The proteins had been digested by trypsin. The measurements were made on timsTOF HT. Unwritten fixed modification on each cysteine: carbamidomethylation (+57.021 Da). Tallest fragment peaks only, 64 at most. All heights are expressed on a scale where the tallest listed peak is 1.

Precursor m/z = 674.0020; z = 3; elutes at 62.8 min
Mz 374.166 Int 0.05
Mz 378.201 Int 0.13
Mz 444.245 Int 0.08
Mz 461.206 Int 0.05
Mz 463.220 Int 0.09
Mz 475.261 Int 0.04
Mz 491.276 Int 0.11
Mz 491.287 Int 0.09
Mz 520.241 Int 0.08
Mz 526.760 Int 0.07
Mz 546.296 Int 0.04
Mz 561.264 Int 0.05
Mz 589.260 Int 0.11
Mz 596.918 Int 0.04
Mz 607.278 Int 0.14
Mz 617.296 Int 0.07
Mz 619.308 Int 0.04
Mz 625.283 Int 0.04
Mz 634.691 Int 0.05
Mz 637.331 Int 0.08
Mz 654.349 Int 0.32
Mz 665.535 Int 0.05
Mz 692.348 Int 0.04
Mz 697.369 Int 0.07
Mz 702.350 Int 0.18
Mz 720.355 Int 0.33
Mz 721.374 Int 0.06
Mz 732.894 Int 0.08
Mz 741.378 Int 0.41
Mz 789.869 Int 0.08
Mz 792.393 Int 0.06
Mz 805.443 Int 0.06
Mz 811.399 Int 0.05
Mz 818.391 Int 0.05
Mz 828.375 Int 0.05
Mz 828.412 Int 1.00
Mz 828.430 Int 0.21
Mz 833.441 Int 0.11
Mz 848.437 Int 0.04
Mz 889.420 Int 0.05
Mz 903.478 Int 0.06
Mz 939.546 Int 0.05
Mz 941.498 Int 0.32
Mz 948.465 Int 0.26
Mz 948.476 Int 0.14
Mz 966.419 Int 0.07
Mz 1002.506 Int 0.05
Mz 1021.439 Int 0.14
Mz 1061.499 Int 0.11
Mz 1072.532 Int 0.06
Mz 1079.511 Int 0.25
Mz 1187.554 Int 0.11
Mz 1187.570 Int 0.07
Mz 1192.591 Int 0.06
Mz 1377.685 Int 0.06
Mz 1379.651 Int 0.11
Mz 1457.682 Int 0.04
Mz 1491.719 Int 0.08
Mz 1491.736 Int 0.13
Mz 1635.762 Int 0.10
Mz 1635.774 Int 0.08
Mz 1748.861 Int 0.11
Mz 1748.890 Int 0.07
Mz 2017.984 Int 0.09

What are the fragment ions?
m/z 378.201: y4
m/z 491.287: y5
m/z 654.349: y6
m/z 741.378: y7
m/z 828.412: y8
m/z 941.498: y9
m/z 1072.532: y10
m/z 1187.554: y11
m/z 607.278: b5
m/z 720.355: b6
m/z 833.441: b7
m/z 948.465: b8
m/z 1079.511: b9
m/z 1192.591: b10
m/z 637.331: y6-NH3
m/z 811.399: y8-NH3
m/z 589.260: b5-H2O
m/z 702.350: b6-H2O
m/z 1061.499: b9-H2O
m/z 805.443: a7
m/z 463.220: int DAYI

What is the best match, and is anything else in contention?
EKDAYILDMLSSYLSSGK (0.99)